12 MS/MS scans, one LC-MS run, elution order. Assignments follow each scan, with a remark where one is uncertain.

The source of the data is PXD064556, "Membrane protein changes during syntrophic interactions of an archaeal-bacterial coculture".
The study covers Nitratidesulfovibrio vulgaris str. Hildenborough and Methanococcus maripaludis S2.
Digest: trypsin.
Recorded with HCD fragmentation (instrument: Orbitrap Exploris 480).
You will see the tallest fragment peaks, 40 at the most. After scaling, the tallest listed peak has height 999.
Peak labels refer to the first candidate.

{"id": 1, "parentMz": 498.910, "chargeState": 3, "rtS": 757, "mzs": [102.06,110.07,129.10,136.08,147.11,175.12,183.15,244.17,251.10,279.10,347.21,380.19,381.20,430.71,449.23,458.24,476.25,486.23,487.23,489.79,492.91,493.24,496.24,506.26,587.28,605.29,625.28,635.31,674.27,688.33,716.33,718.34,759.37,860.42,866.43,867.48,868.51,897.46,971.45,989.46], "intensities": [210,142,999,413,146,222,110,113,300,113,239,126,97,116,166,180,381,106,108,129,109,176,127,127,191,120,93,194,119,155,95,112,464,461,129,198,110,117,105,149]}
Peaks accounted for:
* 175.12 = y1 +R
* 347.21 = y3 +TA
* 476.25 = y4 +E
* 605.29 = y5 +E
* 688.33 = y6 +T[-18.0106]
* 759.37 = y7 +A
* 380.19 = y7++
* 860.42 = y8 +T
* 430.71 = y8++
* 989.46 = y9 +E
* 506.26 = b4
* 635.31 = b5 +E
* 625.28 = b11++
* 458.24 = y4-H2O
* 587.28 = y5-H2O
* 971.45 = y9-H2O
* 486.23 = y9-H2O++
* 718.34 = b6-H2O
* 492.91 = parent-H2O+++
* 493.24 = parent-NH3+++
* 251.10 = internal DY-CO
* 279.10 = internal DY
* 102.06 = imm(E)
* 136.08 = imm(Y)
Putative peptide: KVDYETAT[-18.0106]EETAR (prob. 0.85)

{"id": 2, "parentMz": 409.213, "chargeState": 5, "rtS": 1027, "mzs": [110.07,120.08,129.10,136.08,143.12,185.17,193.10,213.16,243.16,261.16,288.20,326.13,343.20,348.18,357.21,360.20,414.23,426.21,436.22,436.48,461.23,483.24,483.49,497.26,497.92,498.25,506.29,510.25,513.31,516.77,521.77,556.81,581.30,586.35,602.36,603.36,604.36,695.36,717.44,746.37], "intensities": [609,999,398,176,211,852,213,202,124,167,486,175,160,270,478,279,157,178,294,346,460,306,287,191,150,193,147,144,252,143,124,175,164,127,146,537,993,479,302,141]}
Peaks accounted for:
* 360.20 = y3 +QGR
* 497.26 = y4 +H
* 695.36 = y6 +PT
* 348.18 = y6++
* 516.77 = y9++ +HTV
* 581.30 = y10++ +E
* 461.23 = y12+++ +GY
* 510.25 = y13+++ +F
* 513.31 = b5
* 143.12 = a2
* 110.07 = imm(H)
* 120.08 = imm(F)
* 136.08 = imm(Y)
Putative peptide: AVKDVFGYEHTVPTHQGR with an M+1 precursor (prob. 0.90)

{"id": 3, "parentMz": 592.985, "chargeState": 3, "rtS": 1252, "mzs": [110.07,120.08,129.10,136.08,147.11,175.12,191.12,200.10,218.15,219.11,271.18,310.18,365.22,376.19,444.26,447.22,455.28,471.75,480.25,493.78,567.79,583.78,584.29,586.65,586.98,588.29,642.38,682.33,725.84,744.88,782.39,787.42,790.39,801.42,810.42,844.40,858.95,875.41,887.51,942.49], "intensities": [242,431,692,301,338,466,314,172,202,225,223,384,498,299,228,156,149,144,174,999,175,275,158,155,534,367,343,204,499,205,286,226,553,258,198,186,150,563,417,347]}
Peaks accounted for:
* 175.12 = y1 +R
* 642.38 = y5
* 493.78 = y8++ +TSR
* 810.42 = y15++
* 455.28 = b5
* 790.39 = b8 +YGD
* 567.79 = b11++ +TSR
* 744.88 = b14++ +PWA
* 801.42 = b15++ +L
* 271.18 = y2-NH3
* 586.65 = parent-H2O+++
* 586.98 = parent-NH3+++
* 200.10 = internal AGA
* 136.08 = imm(Y)
Putative peptide: RAGAVYGDTSRPWALR with an M+1 precursor (prob. 0.90)

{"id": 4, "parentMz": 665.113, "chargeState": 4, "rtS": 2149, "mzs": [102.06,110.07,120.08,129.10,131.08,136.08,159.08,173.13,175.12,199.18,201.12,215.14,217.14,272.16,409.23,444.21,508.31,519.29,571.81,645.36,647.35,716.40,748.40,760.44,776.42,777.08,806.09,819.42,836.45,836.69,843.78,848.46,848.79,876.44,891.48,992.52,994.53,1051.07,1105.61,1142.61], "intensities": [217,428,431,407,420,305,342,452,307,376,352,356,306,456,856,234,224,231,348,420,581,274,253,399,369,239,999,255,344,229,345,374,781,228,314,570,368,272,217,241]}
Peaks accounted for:
* 175.12 = y1 +R
* 519.29 = y4 +DKT
* 647.35 = y5 +Q
* 760.44 = y6 +L
* 891.48 = y7 +M
* 992.52 = y8 +T
* 1105.61 = y9 +L
* 848.46 = y22+++
* 201.12 = b2 +IS
* 444.21 = b4 +EN
* 776.42 = b14++
* 173.13 = a2
* 102.06 = imm(E)
* 110.07 = imm(H)
Putative peptide: ISENLLMGKHTIDVLTMLQDKTR with an M+1 precursor (prob. 0.90)

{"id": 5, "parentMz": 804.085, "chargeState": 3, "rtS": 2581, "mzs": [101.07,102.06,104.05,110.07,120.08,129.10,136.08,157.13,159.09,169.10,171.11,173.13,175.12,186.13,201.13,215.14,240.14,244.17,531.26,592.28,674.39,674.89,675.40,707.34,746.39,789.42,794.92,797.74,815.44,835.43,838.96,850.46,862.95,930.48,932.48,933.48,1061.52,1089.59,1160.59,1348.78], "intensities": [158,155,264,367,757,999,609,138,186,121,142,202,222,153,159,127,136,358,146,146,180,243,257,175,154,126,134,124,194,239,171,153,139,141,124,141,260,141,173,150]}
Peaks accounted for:
* 244.17 = y2 +PK
* 707.34 = y7
* 835.43 = y8 +K
* 746.39 = b6
* 932.48 = b7 +W
* 1061.52 = b8 +E
* 531.26 = b8++
* 1160.59 = b9 +V
* 129.10 = y1-H2O
* 797.74 = parent-H2O+++
* 592.28 = internal YLWE
* 102.06 = imm(E)
* 120.08 = imm(F)
* 136.08 = imm(Y)
* 159.09 = imm(W)
* 933.48 = b7 iso1
Putative peptide: SPERYLWEVAETIKDGSGFPK with an M+1 precursor (prob. 0.90)

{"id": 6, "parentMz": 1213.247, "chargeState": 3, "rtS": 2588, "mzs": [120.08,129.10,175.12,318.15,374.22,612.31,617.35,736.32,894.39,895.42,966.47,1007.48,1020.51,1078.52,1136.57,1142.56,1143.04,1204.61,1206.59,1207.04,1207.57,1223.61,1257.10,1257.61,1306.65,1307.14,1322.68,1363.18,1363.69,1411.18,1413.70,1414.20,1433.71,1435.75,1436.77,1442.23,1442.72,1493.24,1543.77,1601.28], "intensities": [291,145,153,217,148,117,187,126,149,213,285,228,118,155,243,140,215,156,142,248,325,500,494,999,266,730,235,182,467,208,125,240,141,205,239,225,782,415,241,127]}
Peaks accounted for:
* 175.12 = y1 +R
* 374.22 = y3 +QA
* 617.35 = y5 +KD
* 895.42 = y7 +YD
* 966.47 = y8 +A
* 1136.57 = y10 +GI
* 1223.61 = y11 +S
* 612.31 = y11++
* 1322.68 = y12 +V
* 1435.75 = y13 +L
* 1020.51 = y19++
* 1142.56 = y21++ +ED
* 1207.04 = y22++ +Q[+0.9840]
* 1257.61 = y23++ +T
* 1307.14 = y24++ +V
* 1363.69 = y25++ +L
* 1414.20 = y26++ +T
* 1442.72 = y27++ +G
* 1493.24 = y28++ +T
* 1543.77 = y29++ +T
* 1601.28 = y30++ +D
* 1206.59 = y11-NH3
* 1433.71 = y27-H2O++
* 318.15 = b3-H2O
* 736.32 = b7-H2O
* 894.39 = b9-H2O
* 1007.48 = b10-H2O
* 1207.57 = parent-NH3+++
* 120.08 = imm(F)
* 1436.77 = y13 iso1
Putative peptide: STFTDTTGTLVTQ[+0.9840]EDSSMEAVLVSGIAYDKDQAR (prob. 0.70); or STFTDTTGTLVTQEDSSMEAVLVSGIAYDKDQAR with an M+1 precursor (prob. 0.05)
Either deamidation, or the instrument picked a heavier isotope.

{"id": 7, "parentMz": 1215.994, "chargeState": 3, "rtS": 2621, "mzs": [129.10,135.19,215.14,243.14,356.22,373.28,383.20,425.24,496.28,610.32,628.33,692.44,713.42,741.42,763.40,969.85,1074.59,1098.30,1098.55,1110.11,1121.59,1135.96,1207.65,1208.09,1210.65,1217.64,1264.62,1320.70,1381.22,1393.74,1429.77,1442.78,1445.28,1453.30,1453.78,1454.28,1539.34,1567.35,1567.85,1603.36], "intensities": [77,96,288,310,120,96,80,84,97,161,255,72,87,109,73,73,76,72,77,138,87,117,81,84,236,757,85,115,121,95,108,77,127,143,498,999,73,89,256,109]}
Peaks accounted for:
* 373.28 = y3 +LIK
* 692.44 = y6 +GYV
* 1393.74 = y13
* 1453.30 = y28++
* 243.14 = b2 +EI
* 356.22 = b3 +L
* 628.33 = b7
* 741.42 = b8 +I
* 129.10 = y1-H2O
* 425.24 = b4-H2O
* 496.28 = b5-H2O
* 610.32 = b7-H2O
* 215.14 = a2
* 713.42 = a8
Putative peptide: EILSAGGIPAVIIGDAPGIKDKDAMAEEGLGYVLIK and a sodium ion in place of a proton (+21.982 Da), position not fixed by the fragments (prob. 0.40)

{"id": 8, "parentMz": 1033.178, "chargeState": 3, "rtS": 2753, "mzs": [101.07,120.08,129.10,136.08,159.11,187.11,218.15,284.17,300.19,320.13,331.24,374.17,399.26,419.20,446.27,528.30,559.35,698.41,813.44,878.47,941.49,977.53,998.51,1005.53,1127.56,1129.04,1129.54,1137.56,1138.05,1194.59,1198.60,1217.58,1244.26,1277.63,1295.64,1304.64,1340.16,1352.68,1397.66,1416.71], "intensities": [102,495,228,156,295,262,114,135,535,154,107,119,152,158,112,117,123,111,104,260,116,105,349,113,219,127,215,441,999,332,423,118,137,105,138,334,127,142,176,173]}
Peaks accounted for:
* 218.15 = y2 +AK
* 331.24 = y3 +I
* 446.27 = y4 +D
* 559.35 = y5 +I
* 878.47 = y8 +GFD
* 977.53 = y9 +V
* 1138.05 = y20++
* 1194.59 = y21++ +L
* 1304.64 = y23++ +GY
* 1340.16 = y24++ +A
* 1397.66 = y25++ +D
* 419.20 = b4
* 1129.04 = y20-H2O++
* 1129.54 = y20-NH3++
* 1295.64 = y23-H2O++
* 129.10 = a2
* 320.13 = internal GFD
* 374.17 = internal PFE
* 120.08 = imm(F)
* 136.08 = imm(Y)
Putative peptide: VGFDAGYLPFEMTDKN[+0.9840]GNYVGFDIDIAK (prob. 0.70); or VGFDAGYLPFEMTDKNGN[+0.9840]YVGFDIDIAK (prob. 0.15)

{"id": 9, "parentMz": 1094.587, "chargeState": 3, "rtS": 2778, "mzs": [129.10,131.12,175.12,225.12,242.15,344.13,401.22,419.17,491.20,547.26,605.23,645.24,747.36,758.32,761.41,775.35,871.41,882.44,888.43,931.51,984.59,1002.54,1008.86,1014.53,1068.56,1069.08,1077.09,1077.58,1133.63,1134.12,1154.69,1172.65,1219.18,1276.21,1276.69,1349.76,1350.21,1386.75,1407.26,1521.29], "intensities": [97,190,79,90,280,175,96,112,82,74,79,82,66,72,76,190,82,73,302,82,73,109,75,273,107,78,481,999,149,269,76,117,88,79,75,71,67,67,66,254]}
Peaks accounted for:
* 175.12 = y1 +R
* 401.22 = y3 +PE
* 984.59 = y9
* 1154.69 = y11 +GI
* 242.15 = b2 +LQ
* 225.12 = b2-NH3
Putative peptide: LQPM[+15.9949]DFN[+0.9840]GIIPGLQTGNVDVGIAGITIKPER with an M+1 precursor (prob. 0.40); or LQPM[+15.9949]DFNGIIPGLQTGN[+0.9840]VDVGIAGITIKPER with an M+1 precursor (prob. 0.10); or LQPMDFNGIIP[+15.9949]GLQTGNVDVGIAGITIKPER with an M+2 precursor (prob. 0.05)

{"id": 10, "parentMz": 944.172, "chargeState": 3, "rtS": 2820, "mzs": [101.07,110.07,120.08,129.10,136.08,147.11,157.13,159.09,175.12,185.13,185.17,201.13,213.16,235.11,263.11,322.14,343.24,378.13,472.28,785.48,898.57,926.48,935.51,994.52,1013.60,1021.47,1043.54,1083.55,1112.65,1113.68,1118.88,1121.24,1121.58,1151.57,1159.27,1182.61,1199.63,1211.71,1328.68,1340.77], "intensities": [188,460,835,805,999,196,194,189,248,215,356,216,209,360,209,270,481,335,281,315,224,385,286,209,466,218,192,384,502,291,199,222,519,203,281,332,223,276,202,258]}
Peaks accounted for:
* 147.11 = y1 +K
* 343.24 = y3 +PV
* 472.28 = y4 +E
* 785.48 = y7 +SIL
* 898.57 = y8 +L
* 1013.60 = y9 +D
* 1340.77 = y12 +EVV
* 263.11 = b2 +DF
* 378.13 = b3 +D
* 129.10 = y1-H2O
* 235.11 = a2
* 101.07 = imm(Q)
* 120.08 = imm(F)
Putative peptide: DFDMNGNKVGIGQLEVVDLSILEPVK with an M+1 precursor (prob. 0.75); or DFDMN[+0.9840]GNKVGIGQLEVVDLSILEPVK (prob. 0.10)
Either deamidation, or the instrument picked a heavier isotope.

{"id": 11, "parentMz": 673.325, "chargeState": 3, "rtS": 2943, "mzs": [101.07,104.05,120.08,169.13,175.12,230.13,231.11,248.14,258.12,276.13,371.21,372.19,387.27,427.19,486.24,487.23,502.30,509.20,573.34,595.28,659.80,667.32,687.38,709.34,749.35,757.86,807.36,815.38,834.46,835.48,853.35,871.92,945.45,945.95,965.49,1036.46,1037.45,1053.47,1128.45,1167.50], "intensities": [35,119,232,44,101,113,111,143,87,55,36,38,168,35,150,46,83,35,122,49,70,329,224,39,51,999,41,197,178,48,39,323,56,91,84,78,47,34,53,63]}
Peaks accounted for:
* 175.12 = y1 +R
* 387.27 = y3 +VI
* 502.30 = y4 +D
* 573.34 = y5 +A
* 687.38 = y6 +N
* 834.46 = y7 +F
* 965.49 = y8 +M
* 659.80 = y11++ +E[+21.9819]MA
* 709.34 = y12++ +V
* 757.86 = y13++ +P
* 815.38 = y14++ +D
* 871.92 = y15++ +L
* 945.45 = y16++ +F
* 276.13 = b2 +QF
* 1053.47 = b9
* 749.35 = y13-NH3++
* 258.12 = b2-H2O
* 371.21 = b3-H2O
* 372.19 = b3-NH3
* 486.24 = b4-H2O
* 1036.46 = b9-NH3
* 1167.50 = b10-NH3
* 101.07 = a1
* 248.14 = a2
* 667.32 = parent-H2O+++
* 104.05 = imm(M)
* 120.08 = imm(F)
* 945.95 = y16++ iso1
Putative peptide: QFLDPVEMAMFNADVIR, carrying a sodium ion in place of a proton (+21.982 Da) at an undetermined site (prob. 0.90)

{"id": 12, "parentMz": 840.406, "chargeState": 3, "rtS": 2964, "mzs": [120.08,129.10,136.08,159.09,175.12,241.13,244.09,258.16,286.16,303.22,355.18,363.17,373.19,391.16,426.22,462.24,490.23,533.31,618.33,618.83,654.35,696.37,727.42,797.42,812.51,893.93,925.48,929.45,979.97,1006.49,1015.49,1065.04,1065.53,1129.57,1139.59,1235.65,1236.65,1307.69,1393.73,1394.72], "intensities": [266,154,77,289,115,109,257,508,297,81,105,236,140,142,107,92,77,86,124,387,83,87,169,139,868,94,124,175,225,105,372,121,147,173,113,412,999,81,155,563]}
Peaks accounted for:
* 175.12 = y1 +R
* 303.22 = y2 +K
* 533.31 = y4 +TE
* 696.37 = y5 +Y
* 797.42 = y6 +T
* 925.48 = y7 +Q
* 1129.57 = y9 +GF
* 893.93 = y14++
* 929.45 = y15++ +A
* 979.97 = y16++ +T
* 1015.49 = y17++ +A
* 1065.04 = y18++ +V
* 244.09 = b3 +AGD
* 391.16 = b4 +F
* 490.23 = b5 +V
* 1006.49 = y17-H2O++
* 363.17 = a4
* 120.08 = imm(F)
* 136.08 = imm(Y)
Putative peptide: AGDFVATAIH[+15.9949]DFEGFQTYTEKR (prob. 0.70)